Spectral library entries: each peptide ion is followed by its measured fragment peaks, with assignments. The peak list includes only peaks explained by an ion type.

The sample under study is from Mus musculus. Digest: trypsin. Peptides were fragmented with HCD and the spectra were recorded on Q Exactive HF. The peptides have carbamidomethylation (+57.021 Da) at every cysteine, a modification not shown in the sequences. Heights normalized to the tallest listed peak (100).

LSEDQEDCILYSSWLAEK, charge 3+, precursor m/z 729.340
147.113	13	y1
159.092	18	W immonium
173.129	7	a2
201.123	8	b2
223.108	5	int(YS-CO)
244.093	6	int(DQ)
246.126	9	int(SW-CO)
251.103	5	int(YS)
258.145	8	y2-H2O
274.119	11	int(SW)
276.065	5	int(DC)
276.156	13	y2
332.109	5	int(SED)
343.141	12	int(SSW-H2O)
347.193	33	y3
361.151	6	int(SSW)
373.135	10	int(EDQ)
387.204	6	int(CIL)
389.149	5	int(DCI)
445.193	8	b4
460.277	27	y4
474.236	5	int(SSWL)
488.163	4	int(DQED)
555.242	4	b5-H2O
573.254	11	b5
646.358	18	y5
702.295	7	b6
733.389	31	y6
799.309	4	b7-H2O
817.323	17	b7
820.422	78	y7
959.343	13	b8-H2O
965.472	8	y8-H2O
977.353	34	b8
983.485	100	y8
1072.429	12	b9-H2O
1090.437	20	b9
1096.569	42	y9
1203.516	6	b10
1209.652	5	y10
Confidence: 99%